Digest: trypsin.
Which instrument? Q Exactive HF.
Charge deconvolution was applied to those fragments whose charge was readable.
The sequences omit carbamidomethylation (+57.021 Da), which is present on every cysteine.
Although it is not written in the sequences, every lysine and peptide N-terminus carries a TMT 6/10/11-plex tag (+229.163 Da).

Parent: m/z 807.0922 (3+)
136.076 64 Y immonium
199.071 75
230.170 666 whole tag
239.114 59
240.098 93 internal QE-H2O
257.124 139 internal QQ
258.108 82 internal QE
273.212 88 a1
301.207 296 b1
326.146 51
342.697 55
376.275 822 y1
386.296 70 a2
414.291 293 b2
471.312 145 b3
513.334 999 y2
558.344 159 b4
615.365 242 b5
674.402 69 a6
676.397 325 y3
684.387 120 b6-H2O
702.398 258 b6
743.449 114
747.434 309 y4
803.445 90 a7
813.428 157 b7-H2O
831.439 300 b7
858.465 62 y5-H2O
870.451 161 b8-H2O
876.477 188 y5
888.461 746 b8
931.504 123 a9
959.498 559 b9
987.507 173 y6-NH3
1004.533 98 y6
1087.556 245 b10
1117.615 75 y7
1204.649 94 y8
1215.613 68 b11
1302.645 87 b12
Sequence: AIGSGSEGAQQSLQEAYHK
Match confidence: very strong
Modifications: only the fixed ones
Chemical formula: C98[13C]8H169N27[15N]2O35
Precursor mass error: +0.1 ppm
Explained intensity: 96%
Bonds covered: 18 of 18
Neutral mass: 2418.255 Da